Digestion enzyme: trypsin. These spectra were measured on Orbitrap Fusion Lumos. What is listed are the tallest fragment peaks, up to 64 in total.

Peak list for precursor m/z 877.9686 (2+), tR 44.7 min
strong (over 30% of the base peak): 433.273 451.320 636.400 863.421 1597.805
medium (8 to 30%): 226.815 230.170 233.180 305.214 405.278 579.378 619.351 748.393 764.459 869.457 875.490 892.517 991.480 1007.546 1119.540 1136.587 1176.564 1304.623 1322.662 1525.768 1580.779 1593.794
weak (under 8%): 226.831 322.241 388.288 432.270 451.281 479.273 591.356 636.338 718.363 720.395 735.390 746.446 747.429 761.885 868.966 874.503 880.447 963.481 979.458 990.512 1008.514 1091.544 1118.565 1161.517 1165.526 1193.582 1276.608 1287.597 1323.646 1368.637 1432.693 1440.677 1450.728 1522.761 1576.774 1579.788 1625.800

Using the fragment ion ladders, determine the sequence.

Precursor: m/z 877.9686; charge: 2+; neutral mass: 1753.923 Da.

The y series goes from the C-terminus, and its starting value is water plus a proton (19.018):
y1 451.320: +432.302 = K(+304.21)
y2 579.378: +128.058 = Q
y3 636.400: +57.022 = G
y4 764.459: +128.059 = Q
y5 892.517: +128.058 = Q
y6 1007.546: +115.029 = D
y7 1136.587: +129.041 = E
y8 1322.662: +186.075 = W
Interval from the last y ion to the full peptide (MH+): 432.27 = Q with the terminal +304.21

b ladder (N-terminus first), start = proton (1.007):
b1 433.273: +432.266 = Q with the terminal +304.21
b2 619.351: +186.078 = W
b3 748.393: +129.042 = E
b4 863.421: +115.028 = D
b5 991.480: +128.059 = Q
b6 1119.540: +128.060 = Q
b7 1176.564: +57.024 = G
b8 1304.623: +128.059 = Q
Taking water and the last b ion from MH+ leaves 432.30 = K(+304.21)

(+304.21)-QWEDQQGQK(+304.21) is the matched peptide, and its calculated mass is 1753.924 Da.

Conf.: 0.99
Fragment assignments: whole tag at 305.214; a1 at 405.278; b1 at 433.273; y1 at 451.320; y2 at 579.378; a2 at 591.356; b2 at 619.351; y3 at 636.400; a3 at 720.395; y4-H2O at 746.446; y4-NH3 at 747.429; b3 at 748.393; y4 at 764.459; b4 at 863.421; parent-H2O++ at 868.966; parent-NH3++ at 869.457; y5-NH3 at 875.490; y5 at 892.517; a5 at 963.481; y6-NH3 at 990.512; b5 at 991.480; y6 at 1007.546; a6 at 1091.544; b6 at 1119.540; y7 at 1136.587; b7 at 1176.564; b8-NH3 at 1287.597; b8 at 1304.623; y8 at 1322.662